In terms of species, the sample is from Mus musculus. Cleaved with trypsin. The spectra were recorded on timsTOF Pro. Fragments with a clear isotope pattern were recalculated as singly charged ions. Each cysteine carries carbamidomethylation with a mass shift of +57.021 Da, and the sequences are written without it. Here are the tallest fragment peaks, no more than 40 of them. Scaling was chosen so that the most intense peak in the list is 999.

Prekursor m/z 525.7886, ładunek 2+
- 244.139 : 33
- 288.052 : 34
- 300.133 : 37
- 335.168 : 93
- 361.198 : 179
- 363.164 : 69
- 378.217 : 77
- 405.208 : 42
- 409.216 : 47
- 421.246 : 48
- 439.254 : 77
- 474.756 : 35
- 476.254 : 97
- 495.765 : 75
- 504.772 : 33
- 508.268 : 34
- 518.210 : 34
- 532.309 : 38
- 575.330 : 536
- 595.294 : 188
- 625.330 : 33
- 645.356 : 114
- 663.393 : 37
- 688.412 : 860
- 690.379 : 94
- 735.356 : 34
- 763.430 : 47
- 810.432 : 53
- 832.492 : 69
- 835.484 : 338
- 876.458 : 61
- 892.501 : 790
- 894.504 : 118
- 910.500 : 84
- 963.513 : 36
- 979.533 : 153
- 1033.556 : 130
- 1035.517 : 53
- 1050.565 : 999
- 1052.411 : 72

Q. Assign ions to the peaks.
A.
| m/z | ion |
|---|---|
| 361.198 | y2 |
| 575.330 | y3 |
| 688.412 | y4 |
| 835.484 | y5 |
| 892.501 | y6 |
| 979.533 | y7 |
| 363.164 | b4 |
| 476.254 | b5 |
| 690.379 | b6 |
| 876.458 | b7 |
| 335.168 | a4 |
| 1050.565 | prec |
| 532.309 | internal GFLK[hydroxyisobutyryl] |

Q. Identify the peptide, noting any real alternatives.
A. ASGFLK[hydroxyisobutyryl]WR [strong]

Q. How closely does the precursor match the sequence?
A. Since the calculated m/z is 525.7902, the error works out to -3.0 ppm.

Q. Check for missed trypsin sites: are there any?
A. No missed cleavages.